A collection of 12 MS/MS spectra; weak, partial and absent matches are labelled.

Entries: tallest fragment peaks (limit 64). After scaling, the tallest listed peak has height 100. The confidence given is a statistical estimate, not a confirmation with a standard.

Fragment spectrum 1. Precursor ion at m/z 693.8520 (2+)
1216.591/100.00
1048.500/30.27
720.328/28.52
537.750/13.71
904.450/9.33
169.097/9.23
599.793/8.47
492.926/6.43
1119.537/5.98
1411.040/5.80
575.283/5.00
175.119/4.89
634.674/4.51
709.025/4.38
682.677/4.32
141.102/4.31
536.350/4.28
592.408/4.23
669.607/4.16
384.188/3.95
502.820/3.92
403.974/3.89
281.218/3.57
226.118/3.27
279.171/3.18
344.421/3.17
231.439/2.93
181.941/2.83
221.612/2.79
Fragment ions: {"175.119": "y1 +R", "720.328": "y7", "904.450": "y9 +AI", "1048.500": "y11 +GS", "1119.537": "y12 +A", "1216.591": "y13 +P", "599.793": "y13-H2O^2", "141.102": "int AP-CO", "169.097": "int AP", "226.118": "int PAG", "384.188": "int PAGSA"}
Best candidate: VAPAGSAISNASGER [probable]
Modifications: none; Error: -0.3 ppm

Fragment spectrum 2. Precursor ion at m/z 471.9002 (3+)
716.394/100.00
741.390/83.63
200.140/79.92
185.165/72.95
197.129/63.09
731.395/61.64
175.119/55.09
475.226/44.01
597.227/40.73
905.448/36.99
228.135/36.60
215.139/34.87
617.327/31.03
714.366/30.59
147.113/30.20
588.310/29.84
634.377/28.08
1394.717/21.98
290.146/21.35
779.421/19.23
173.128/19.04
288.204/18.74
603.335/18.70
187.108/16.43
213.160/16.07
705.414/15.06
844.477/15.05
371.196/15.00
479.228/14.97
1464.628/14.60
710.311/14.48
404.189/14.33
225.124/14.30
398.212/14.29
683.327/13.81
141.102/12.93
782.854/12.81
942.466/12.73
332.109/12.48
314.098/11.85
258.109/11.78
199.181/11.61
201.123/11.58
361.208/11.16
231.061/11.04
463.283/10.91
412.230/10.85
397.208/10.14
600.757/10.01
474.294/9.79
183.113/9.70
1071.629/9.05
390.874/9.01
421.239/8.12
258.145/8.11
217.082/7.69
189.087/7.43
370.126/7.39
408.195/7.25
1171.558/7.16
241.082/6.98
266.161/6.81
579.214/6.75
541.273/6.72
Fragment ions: {"147.113": "y1 +K", "412.230": "y3 +HQ", "541.273": "y4 +E", "741.390": "y6 +SL", "371.196": "y6^2", "1171.558": "y10", "258.145": "y2-NH3", "225.124": "b2-H2O", "215.139": "a2"}
Best candidate: ELDDTVSLEHQK [probable]
Modifications: none; Error: +0.3 ppm

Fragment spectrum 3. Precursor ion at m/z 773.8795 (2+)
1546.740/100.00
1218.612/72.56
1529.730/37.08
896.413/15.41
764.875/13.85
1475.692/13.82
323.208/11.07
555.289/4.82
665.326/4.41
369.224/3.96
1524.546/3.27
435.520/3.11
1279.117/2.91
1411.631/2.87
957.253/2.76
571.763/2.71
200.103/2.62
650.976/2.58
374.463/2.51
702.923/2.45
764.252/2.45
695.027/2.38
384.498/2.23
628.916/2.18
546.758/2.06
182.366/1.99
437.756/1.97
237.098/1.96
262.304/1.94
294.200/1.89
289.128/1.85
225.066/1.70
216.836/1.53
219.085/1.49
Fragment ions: {"369.224": "y3 +PPR", "555.289": "y5 +GE", "896.413": "y8 +PED", "1218.612": "y11 +PPK", "200.103": "b2 +QA", "665.326": "y12-H2O^2", "764.875": "p-H2O^2", "323.208": "int PPK"}
Best candidate: QAEPPKPEDGEPPR [probable]
Modifications: none; Error: +1.4 ppm

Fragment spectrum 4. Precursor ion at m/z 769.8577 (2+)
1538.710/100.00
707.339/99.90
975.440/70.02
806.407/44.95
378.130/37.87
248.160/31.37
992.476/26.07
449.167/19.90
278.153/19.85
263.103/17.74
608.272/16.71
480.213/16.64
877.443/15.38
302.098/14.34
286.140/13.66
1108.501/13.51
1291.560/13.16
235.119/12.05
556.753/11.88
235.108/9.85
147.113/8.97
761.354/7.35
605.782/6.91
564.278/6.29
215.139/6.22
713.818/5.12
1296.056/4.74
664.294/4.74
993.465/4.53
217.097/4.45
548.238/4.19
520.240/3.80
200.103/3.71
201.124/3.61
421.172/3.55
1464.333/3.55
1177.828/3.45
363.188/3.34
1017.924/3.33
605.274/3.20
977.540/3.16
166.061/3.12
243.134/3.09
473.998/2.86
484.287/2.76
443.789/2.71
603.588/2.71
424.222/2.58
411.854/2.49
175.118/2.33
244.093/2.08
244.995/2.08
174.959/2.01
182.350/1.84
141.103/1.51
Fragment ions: {"147.113": "y1 +K", "248.160": "y2 +T", "363.188": "y3 +D", "664.294": "y5 +WD", "975.440": "y8 +PVD", "556.753": "y9^2 +H", "605.274": "y10^2 +P", "243.134": "b2 +IE", "564.278": "b5 +SPH", "1291.560": "b11", "548.238": "y9-NH3^2", "215.139": "a2", "761.354": "p-NH3^2", "1538.710": "p"}
Best candidate: IESPHPVDWDDTK [confident]
Modifications: none; Error: -2.6 ppm

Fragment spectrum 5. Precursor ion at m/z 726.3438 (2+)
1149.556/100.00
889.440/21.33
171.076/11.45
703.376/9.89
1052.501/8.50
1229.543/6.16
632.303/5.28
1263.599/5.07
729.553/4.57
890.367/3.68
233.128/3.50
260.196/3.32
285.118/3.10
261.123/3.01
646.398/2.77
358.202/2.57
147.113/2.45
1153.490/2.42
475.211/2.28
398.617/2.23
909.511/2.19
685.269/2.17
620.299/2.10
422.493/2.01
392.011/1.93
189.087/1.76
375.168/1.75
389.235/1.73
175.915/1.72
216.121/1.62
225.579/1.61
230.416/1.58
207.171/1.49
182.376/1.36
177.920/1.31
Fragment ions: {"147.113": "y1 +K", "260.196": "y2 +I", "389.235": "y3 +E", "703.376": "y5 +WQ", "889.440": "y7 +GE", "1052.501": "y8 +Y", "1149.556": "y9 +P", "1263.599": "y10 +N", "632.303": "y10^2", "189.087": "b2 +ST", "171.076": "b2-H2O", "285.118": "b3-H2O", "233.128": "int PY-CO", "261.123": "int PY", "375.168": "int NPY"}
Best candidate: STNPYGEWQEIK [confident]
Modifications: none; Error: +0.1 ppm

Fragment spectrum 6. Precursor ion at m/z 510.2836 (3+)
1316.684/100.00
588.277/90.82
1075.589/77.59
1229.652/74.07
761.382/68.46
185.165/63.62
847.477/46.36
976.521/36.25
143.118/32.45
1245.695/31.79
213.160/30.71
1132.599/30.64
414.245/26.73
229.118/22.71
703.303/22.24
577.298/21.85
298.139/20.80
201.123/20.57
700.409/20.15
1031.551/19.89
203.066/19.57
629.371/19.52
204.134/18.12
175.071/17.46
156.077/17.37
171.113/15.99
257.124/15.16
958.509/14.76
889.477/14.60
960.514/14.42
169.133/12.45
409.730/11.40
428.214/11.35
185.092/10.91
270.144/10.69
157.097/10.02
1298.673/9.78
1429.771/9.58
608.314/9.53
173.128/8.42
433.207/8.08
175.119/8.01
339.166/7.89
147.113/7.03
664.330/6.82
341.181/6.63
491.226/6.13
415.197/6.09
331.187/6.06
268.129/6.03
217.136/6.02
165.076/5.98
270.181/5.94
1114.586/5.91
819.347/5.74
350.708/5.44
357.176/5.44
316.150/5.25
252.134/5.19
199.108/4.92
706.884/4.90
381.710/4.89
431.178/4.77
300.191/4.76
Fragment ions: {"147.113": "y1 +K", "204.134": "y2 +G", "577.298": "y5 +PFE", "664.330": "y6 +S", "761.382": "y7 +P", "889.477": "y8 +K", "960.514": "y9 +A", "1031.551": "y10 +A", "1132.599": "y11 +T", "1229.652": "y12 +P", "1316.684": "y13 +S", "1429.771": "y14 +L", "213.160": "b2 +VL", "300.191": "b3 +S", "316.150": "y3-NH3", "1114.586": "y11-H2O", "1298.673": "y13-H2O", "185.165": "a2", "157.097": "int SP-CO", "171.113": "int PT-CO", "173.128": "int LS-CO", "185.092": "int SP", "199.108": "int PT", "201.123": "int LS", "252.134": "int PTA-H2O", "270.144": "int PTA", "341.181": "int PTAA", "357.176": "int SPTA"}
Best candidate: VLSPTAAKPSPFEGK [confident]
Modifications: none; Error: -0.5 ppm

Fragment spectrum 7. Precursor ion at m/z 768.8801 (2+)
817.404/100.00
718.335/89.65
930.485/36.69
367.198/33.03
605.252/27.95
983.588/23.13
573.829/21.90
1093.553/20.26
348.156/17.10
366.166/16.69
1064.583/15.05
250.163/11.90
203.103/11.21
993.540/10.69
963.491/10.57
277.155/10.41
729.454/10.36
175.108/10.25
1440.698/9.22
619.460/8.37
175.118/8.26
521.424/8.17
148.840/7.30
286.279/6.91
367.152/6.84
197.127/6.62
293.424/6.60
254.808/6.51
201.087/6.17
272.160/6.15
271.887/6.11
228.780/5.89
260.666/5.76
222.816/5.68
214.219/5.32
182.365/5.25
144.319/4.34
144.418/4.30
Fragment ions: {"930.485": "y8", "1093.553": "y9 +Y", "817.404": "b7"}
Best candidate: GEEKYLPELMAEK [probable]
Modifications: none; Error: -5.5 ppm

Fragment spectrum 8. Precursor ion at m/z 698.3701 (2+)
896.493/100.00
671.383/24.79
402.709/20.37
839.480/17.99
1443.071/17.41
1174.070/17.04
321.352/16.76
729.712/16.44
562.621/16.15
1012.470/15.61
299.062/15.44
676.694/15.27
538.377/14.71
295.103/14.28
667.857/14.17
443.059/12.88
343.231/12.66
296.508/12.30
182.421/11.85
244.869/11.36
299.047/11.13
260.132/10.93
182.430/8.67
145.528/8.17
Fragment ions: {"671.383": "y7", "839.480": "y9 +PA", "896.493": "y10 +G"}
Best candidate: AAGAGTAGPASGPGVVR [possible]

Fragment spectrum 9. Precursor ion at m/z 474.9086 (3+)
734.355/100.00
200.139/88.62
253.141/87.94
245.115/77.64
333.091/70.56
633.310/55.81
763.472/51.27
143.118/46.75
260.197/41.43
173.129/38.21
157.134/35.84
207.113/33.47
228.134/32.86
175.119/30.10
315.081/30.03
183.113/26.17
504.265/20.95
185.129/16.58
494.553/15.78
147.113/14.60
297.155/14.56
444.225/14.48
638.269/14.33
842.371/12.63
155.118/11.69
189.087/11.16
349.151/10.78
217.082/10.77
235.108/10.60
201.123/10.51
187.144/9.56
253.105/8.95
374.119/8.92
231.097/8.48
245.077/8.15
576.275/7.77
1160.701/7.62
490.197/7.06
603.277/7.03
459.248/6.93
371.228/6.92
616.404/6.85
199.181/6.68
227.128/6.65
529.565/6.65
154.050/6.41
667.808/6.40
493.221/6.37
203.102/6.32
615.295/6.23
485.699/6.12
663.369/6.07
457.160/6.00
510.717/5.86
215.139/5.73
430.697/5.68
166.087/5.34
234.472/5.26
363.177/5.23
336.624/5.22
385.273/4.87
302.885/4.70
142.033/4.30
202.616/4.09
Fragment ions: {"147.113": "y1 +K", "260.197": "y2 +L", "504.265": "y4 +DE", "633.310": "y5 +E", "734.355": "y6 +T", "228.134": "b2 +NL", "576.275": "b5 +SFN", "371.228": "y3-H2O", "615.295": "y5-H2O", "297.155": "b3-H2O", "444.225": "b4-H2O", "200.139": "a2", "349.151": "int SFN", "374.119": "int EDE"}
Best candidate: NLSFNITEDELK [confident]
Modifications: none; Error: +0.1 ppm

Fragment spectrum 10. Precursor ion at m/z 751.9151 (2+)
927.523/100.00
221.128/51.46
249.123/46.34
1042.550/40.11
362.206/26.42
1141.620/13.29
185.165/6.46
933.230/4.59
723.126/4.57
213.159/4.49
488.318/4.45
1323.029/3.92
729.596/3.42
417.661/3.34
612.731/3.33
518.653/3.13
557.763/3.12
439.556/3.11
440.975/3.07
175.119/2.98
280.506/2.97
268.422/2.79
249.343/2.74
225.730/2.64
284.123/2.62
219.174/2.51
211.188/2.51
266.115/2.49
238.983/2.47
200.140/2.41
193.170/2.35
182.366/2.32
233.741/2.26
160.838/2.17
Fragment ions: {"175.119": "y1 +R", "488.318": "y4 +LSI", "927.523": "y8", "1042.550": "y9 +D", "1141.620": "y10 +V", "249.123": "b2 +TF", "362.206": "b3 +L", "221.128": "a2", "185.165": "int LV-CO", "213.159": "int LV"}
Best candidate: TFLVDPNLDLSIR [confident]
Modifications: none; Error: +1.1 ppm

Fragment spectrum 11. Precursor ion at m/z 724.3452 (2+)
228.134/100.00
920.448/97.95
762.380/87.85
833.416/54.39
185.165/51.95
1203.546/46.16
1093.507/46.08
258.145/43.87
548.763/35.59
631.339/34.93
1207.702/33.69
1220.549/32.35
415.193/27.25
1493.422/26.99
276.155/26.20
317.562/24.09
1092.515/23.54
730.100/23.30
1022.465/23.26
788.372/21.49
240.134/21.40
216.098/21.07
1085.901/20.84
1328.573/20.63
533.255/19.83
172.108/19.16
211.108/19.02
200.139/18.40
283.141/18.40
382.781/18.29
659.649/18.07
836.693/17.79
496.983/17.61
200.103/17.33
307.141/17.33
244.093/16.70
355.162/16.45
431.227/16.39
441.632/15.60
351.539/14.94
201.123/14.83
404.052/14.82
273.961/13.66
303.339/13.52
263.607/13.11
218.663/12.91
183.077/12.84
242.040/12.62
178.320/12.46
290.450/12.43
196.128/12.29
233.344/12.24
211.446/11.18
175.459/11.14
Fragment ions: {"276.155": "y2 +EK", "631.339": "y6", "762.380": "y7 +M", "833.416": "y8 +A", "920.448": "y9 +S", "1220.549": "y12 +EGN", "228.134": "b2 +LN", "258.145": "y2-H2O", "211.108": "b2-NH3", "200.139": "a2"}
Best candidate: LNEGNSAMANGIEK [probable]
Modifications: none; Error: -1.0 ppm

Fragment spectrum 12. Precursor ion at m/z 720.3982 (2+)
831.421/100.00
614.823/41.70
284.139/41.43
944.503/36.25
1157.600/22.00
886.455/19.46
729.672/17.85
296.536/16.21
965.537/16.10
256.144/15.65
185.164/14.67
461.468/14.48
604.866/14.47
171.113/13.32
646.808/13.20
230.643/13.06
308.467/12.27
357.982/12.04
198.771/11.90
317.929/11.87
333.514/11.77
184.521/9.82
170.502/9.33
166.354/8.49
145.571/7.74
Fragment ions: {"831.421": "y8", "944.503": "y9 +L", "965.537": "b9", "185.164": "a2"}
Best candidate: VLPWLGAIDDNVK [probable]
Modifications: none; Error: -0.1 ppm

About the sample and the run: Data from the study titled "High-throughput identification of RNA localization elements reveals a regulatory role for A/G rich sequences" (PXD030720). The sample analysed here came from Mus musculus. Digest: trypsin. The experiment used Q Exactive HF as its mass spectrometer. The software merged each recognised isotope cluster into one peak at charge 1.